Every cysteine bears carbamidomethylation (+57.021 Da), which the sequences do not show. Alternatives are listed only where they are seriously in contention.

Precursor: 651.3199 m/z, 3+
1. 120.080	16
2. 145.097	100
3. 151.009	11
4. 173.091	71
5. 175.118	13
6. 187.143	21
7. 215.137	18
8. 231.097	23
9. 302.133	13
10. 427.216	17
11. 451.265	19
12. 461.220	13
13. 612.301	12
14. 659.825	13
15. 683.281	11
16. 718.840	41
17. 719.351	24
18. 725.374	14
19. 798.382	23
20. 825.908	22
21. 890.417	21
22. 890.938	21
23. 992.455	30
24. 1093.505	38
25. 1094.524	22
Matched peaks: a(2) = 145.097; b(2) = 173.091; y(12)++ = 718.840; y(9) = 1093.505; y(8) = 992.455; y(6) = 798.382; internal-ET = 231.097; y(14)++ = 825.908; internal-TL-CO = 187.143; y(3) = 451.265; internal-TL = 215.137; b(3) = 302.133; y(1) = 175.118
Potential peptides:
1. TAETLTELTGHTMDIYR (99%)
Modifications: none
Chemical formula: C83H134N22O30S
Calculated mass: 1950.9357 Da
Precursor mass error: +1.1 ppm
Intensity explained: 69%
Bond coverage: 8 of 16
Protein: WD_REPEATS_REGION domain-containing protein (CELE_Y39G10AR.9, Q95XR3)
Residues: 160-176
Taxon: Caenorhabditis elegans
Precursor neutral mass: 1950.938 Da

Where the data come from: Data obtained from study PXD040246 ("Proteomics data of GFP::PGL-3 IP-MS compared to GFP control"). Source organism: Caenorhabditis elegans. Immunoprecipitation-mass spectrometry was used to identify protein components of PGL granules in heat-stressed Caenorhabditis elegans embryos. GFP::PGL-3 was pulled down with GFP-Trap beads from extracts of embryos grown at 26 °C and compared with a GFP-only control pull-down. Experimental condition: material: embryos; treatment: heat stress (26 °C); extract: GFP-Trap immunoprecipitation. Peptides were produced with trypsin as the protease. The peptide ions were fragmented by HCD; the mass spectrometer was Orbitrap Exploris 480.